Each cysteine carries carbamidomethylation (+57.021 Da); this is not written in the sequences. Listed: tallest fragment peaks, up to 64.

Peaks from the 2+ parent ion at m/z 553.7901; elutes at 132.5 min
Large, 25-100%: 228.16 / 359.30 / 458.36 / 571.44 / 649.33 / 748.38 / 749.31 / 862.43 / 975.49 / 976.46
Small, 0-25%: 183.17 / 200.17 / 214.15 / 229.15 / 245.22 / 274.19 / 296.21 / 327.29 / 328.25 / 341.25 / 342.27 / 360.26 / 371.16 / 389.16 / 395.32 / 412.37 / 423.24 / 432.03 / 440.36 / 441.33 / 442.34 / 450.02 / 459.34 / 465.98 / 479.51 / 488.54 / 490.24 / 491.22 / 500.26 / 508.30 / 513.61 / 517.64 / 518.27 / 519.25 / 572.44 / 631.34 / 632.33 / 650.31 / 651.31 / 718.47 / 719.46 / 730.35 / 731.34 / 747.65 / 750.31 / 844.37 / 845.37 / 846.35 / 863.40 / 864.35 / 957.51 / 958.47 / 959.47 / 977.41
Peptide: DGTDFLVNLI
ID confidence: 99%
Monoisotopic mass: 1105.5655 Da; Error: +0.1 ppm; Explained intensity: 80%; Backbone bonds with an ion: 7 of 9; Organism: Schizosaccharomyces pombe; Neutral mass: 1105.566 Da
Interpreted peaks:
y2-NH3: 228.16
y2: 245.22
b3: 274.19
y3-H2O: 341.25
y3-NH3: 342.27
y3: 359.30
y3 M+1: 360.26
b4-H2O: 371.16
b4: 389.16
y4-H2O: 440.36
y4: 458.36
y4 M+1: 459.34
b5-H2O: 518.27
b5-H2O M+1: 519.25
y5: 571.44
y5 M+1: 572.44
b6-H2O: 631.34
b6-H2O M+1: 632.33
b6: 649.33
b6 M+1: 650.31
y6: 718.47
y6 M+1: 719.46
b7-H2O: 730.35
b7-H2O M+1: 731.34
b7: 748.38
b7 M+1: 749.31
b8-H2O: 844.37
b8: 862.43
b8 M+1: 863.40
b9-H2O: 957.51
b9-NH3: 958.47
b9-NH3 M+1: 959.47
b9: 975.49
b9 M+1: 976.46

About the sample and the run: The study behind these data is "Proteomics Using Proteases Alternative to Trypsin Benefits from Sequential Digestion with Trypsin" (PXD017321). The sample originates from Schizosaccharomyces pombe OY26. Sample conditions: strain: oy26; material: whole cell lysate; extract: in-gel digest with AspN. The proteins underwent Asp-N digestion. These are CID spectra acquired on LTQ Orbitrap Elite. Fragments were measured at unit resolution, so match them within 0.5 m/z.